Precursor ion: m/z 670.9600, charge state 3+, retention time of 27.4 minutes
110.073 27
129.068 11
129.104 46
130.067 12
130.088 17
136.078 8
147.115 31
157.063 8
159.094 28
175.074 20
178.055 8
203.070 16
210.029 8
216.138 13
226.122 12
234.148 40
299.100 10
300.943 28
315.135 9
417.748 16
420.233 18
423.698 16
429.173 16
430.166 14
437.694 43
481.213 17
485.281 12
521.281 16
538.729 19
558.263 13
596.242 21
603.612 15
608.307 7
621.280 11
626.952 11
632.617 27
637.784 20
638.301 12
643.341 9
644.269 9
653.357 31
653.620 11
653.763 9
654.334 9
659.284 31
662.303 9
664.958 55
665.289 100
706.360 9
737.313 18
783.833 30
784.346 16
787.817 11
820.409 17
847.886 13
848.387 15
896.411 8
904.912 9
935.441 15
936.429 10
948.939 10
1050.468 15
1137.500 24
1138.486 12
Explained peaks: [(147.115, "y_1"), (234.148, "y_2"), (420.233, "y_3"), (521.281, "y_4"), (706.360, "y_6"), (820.409, "y_7"), (935.441, "y_8"), (1050.468, "y_9"), (1137.500, "y_10"), (637.784, "y_11++"), (783.833, "y_13++"), (847.886, "y_14++"), (904.912, "y_15++"), (603.612, "y_15+++"), (632.617, "y_16+++"), (203.070, "b_2"), (437.694, "b_7++"), (481.213, "b_8++"), (538.729, "b_9++"), (596.242, "b_10++"), (129.104, "y_1-H2O"), (130.088, "y_1-NH3"), (216.138, "y_2-H2O"), (299.100, "b_3-H2O"), (787.817, "b_14-NH3++"), (175.074, "a_2"), (664.958, "precursor-H2O+++"), (665.289, "precursor-NH3+++"), (110.073, "imm. H"), (136.078, "imm. Y"), (159.094, "imm. W"), (848.387, "y_14++ iso1")]
Peptide: N[Deamidated]SNKYEHSDDNGQTWSK
ID confidence: probable, 95%
Next best: none
Chemical formula: C83H119N25O34
Calculated mass: 2009.8351 Da
Precursor error: +11.4 ppm
Explained intensity: 65%
Backbone bonds with an ion: 14 of 16
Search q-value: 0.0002
From protein: LCP family protein (KII88_08605, A0AB35G1X0)
Taxon: Leuconostoc gelidum
Order not shown by the fragments: Y5-E6, G12-Q13

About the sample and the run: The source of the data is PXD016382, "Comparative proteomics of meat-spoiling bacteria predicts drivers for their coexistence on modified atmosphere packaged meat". Conditions of this sample: material: bacterial cells; medium: meat simulation medium; time: exponential growth phase. Proteins were digested with trypsin. The instrument in this experiment was Q Exactive HF-X; ions were fragmented by HCD.